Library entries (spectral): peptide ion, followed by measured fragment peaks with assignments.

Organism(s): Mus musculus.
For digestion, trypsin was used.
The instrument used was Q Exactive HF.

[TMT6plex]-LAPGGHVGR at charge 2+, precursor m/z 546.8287
100.097 0.013
110.072 0.706 immonium H
112.088 0.064 immonium R-NH3
113.071 0.022
115.087 0.034
116.071 0.036
157.108 0.018 y1-H2O
158.093 0.072 y1-NH3
158.137 0.016
159.134 0.011
167.093 0.053 internal GH-CO
172.108 0.012
173.150 0.042
175.119 0.222 y1
175.156 0.035
176.160 0.054
186.153 0.055
188.160 0.098
195.088 0.040 internal GH
209.140 0.069 internal HV-CO
214.802 0.035
215.114 0.023 y2-NH3
226.118 0.012 internal APG
229.130 0.019
229.167 0.015
230.170 1.000 whole tag
232.140 0.078 y2
237.135 0.077 internal HV
252.109 0.034 internal GGH
280.105 0.018
287.192 0.016
294.156 0.038 internal GHV
314.182 0.014 y3-NH3
315.260 0.221 a1
321.167 0.142
331.209 0.062 y3
340.187 0.013 y7^2
343.254 0.371 b1
349.162 0.225 internal PGGH
351.178 0.017 internal GGHV
366.189 0.034
367.729 0.223
376.277 0.082
381.727 0.136 b6^2
386.297 0.089 a2
392.204 0.036
406.265 0.014
414.291 0.336 b2
416.235 0.042
420.199 0.084
420.235 0.104
424.313 0.063
430.219 0.015
448.231 0.162 internal PGGHV
451.241 0.019 y4-NH3
468.267 0.036 y4
477.257 0.016
491.274 0.035
505.252 0.042 internal PGGHVG
519.269 0.060
522.279 0.063
523.264 0.017
529.319 0.014
568.366 0.065 b4
582.313 0.039 y6
585.394 0.013
594.302 0.013
597.394 0.088 a5
619.332 0.073
624.388 0.015
625.388 0.551 b5
645.309 0.055
657.379 0.013
661.356 0.017
662.338 0.090 y7-NH3
679.364 0.262 y7
689.495 0.045
690.370 0.038
691.499 0.047
692.502 0.050
707.397 0.013
716.422 0.014
718.463 0.013
732.388 0.012
733.375 0.044 y8-NH3
734.451 0.065 a6
735.440 0.012
750.402 0.184 y8
762.443 0.045 b6
804.516 0.011
862.526 0.016
863.485 0.073
916.545 0.016
917.503 0.040
918.495 0.021
920.511 0.046
933.564 0.041
934.517 0.112
935.520 0.269
938.529 0.159
Confidence: high